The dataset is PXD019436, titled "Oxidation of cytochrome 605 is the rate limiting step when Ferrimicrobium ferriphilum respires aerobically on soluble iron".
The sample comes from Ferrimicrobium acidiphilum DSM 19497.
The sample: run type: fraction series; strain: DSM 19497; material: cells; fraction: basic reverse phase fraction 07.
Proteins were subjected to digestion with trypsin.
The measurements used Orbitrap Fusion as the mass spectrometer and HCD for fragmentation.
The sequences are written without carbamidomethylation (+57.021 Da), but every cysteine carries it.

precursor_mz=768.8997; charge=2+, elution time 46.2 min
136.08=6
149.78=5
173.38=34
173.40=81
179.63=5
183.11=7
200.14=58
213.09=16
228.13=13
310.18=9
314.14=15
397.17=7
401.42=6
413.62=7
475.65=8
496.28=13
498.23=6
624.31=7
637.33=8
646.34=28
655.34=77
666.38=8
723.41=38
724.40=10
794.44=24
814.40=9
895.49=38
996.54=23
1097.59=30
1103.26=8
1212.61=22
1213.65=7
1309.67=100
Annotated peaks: none
Candidate peptides: no confident match